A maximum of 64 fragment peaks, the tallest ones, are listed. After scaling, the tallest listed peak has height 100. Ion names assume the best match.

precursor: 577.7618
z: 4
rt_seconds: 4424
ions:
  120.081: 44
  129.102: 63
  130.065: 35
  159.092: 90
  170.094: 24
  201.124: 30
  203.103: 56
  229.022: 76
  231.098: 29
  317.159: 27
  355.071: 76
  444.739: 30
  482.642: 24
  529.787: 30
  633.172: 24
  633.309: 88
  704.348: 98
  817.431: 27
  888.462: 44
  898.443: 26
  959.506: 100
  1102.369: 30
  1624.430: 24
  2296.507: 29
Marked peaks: immonium W = 159.092, a2 = 203.103, b2 = 231.098, y5++ = 317.159, y8++ = 444.739, y10++ = 529.787, y5 = 633.309, y6 = 704.348, y7 = 817.431, y8 = 888.462, y9 = 959.506
Best match: TEDAKDC(cam)DEWVAAIAHASYR (prob. 90%)
Mods: carbamidomethylation on C7 | Monoisotopic mass: 2307.0226 Da | Precursor mass error: -2.0 ppm | Backbone bonds with an ion: 7 of 19 | Source protein: Ras-specific guanine nucleotide-releasing factor 1 (RASGRF1, Q13972)

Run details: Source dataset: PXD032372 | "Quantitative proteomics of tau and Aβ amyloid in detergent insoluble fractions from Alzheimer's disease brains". The sample originates from Homo sapiens. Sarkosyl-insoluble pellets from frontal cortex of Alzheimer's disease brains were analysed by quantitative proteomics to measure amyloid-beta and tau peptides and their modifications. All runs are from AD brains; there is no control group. Recorded for this sample: material: frontal cortex; clinical group: Alzheimer's disease. Digested with trypsin. Acquisition details: instrument Orbitrap Eclipse, fragmentation HCD.